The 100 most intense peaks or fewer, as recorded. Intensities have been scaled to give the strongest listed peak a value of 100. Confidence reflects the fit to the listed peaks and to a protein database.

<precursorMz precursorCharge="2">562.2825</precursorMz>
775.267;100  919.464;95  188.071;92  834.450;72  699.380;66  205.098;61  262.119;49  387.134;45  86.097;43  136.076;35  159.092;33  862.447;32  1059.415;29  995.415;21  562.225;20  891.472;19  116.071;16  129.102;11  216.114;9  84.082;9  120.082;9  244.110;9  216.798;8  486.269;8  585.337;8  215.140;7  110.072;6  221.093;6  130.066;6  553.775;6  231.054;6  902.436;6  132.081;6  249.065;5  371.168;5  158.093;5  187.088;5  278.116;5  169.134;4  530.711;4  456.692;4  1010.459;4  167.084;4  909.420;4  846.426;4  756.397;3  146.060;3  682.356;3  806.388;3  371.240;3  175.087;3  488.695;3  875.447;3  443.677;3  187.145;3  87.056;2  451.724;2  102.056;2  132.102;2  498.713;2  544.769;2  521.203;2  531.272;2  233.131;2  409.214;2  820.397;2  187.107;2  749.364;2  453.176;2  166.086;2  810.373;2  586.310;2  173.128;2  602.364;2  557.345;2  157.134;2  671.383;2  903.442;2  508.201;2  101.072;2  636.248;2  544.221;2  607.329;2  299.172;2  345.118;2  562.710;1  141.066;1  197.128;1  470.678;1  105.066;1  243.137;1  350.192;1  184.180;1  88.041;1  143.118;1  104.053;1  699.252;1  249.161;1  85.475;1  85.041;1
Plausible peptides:
1. ITRDVNYGW (very strong)
Molecular formula: C51H74N14O15; Calculated mass: 1122.5458 Da; Error: +4.1 ppm; Explained intensity: 54%; Protein's organism: Homo sapiens; Precursor neutral mass: 1122.550 Da; Residues whose order the peaks leave open: none
Fragment assignments: imm L/I = 86.097, imm N = 87.056, imm D = 88.041, imm Y = 136.076, imm W = 159.092, y1-H2O = 187.088, a2 = 187.145, b2-H2O = 197.128, y1 = 205.098, b2 = 215.140, internal YG = 221.093, y2-H2O = 244.110, y2 = 262.119, internal NY = 278.116, b6++ = 350.192, b3 = 371.240, b8-NH3++ = 451.724, b4 = 486.269, p-NH3++ = 553.775, a5 = 557.345, b5 = 585.337, a6 = 671.383, b6-NH3 = 682.356, b6 = 699.380, a7 = 834.450, b7 = 862.447, a8 = 891.472, b8-NH3 = 902.436, b8-NH3 isotope = 903.442, y7 = 909.420, b8 = 919.464, y8 = 1010.459

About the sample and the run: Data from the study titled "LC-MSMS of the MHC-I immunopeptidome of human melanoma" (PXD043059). Organism: Homo sapiens. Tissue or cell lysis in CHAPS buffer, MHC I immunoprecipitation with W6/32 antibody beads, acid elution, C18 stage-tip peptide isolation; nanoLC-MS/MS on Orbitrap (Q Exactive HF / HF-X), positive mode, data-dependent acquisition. The sample: extract: MHC class I immunoprecipitated peptides. Protease digestion: not performed.